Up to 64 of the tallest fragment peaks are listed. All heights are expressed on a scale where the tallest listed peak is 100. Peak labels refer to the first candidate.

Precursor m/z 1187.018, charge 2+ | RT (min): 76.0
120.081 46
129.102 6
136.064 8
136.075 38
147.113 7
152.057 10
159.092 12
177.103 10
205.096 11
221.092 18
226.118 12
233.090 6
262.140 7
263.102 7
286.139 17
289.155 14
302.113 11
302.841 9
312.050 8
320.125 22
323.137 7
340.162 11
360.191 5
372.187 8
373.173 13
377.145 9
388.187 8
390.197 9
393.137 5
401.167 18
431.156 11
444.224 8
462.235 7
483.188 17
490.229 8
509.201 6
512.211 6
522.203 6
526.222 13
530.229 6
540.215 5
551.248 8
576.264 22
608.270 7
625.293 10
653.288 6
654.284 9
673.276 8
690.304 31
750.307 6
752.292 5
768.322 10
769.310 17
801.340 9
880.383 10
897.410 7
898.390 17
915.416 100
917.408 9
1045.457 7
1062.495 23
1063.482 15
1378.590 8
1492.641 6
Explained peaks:
147.113  y1 +K
262.140  y2 +D
390.197  y3 +Q
576.264  y5 +GE
690.304  y6 +N
915.416  y8 +PQ
1062.495  y9 +F
1492.641  y12 +DWE
917.408  y15^2 +LDI
221.092  b2 +YG
483.188  b4 +FD
540.215  b5 +G
653.288  b6 +L
768.322  b7 +D
129.102  y1-H2O
372.187  y3-H2O
373.173  y3-NH3
673.276  y6-NH3
801.340  y7-NH3
897.410  y8-H2O
898.390  y8-NH3
1045.457  y9-NH3
522.203  b5-H2O
750.307  b7-H2O
340.162  a3
512.211  a5
177.103  int. GF-CO
205.096  int. GF
226.118  int. PQ
263.102  int. FD
286.139  int. DGL
302.113  int. DW
320.125  int. GFD
377.145  int. GFDG
401.167  int. DGLD
431.156  int. DWE
526.222  int. PQNGE
654.284  int. PQNGEQ
120.081  imm(F)
136.075  imm(Y)
159.092  imm(W)
Leading candidate: YGFDGLDIDWEFPQNGEQDK
ID confidence: 99%
Formula: C107H145N25O37; Monoisotopic mass: 2372.0233 Da; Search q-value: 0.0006; From protein: Endochitinase-like (PROFUN_04378, A0A2P6NHT2); Protein positions: 398-417; Organism: Planoprotostelium fungivorum

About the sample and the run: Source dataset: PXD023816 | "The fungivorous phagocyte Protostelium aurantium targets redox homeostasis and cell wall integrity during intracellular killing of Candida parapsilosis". Species listed for the study: Lodderomyces parapsilosis and Planoprotostelium fungivorum. Conditions of this sample: material: amoeba trophozoite cytoplasmic granules; medium: 2 mM phosphate buffer with Candida parapsilosis as food; extract: 2% acetic acid extract of membrane pellet, 10 kDa concentrated. For digestion, trypsin was used. MS instrument: Q Exactive HF.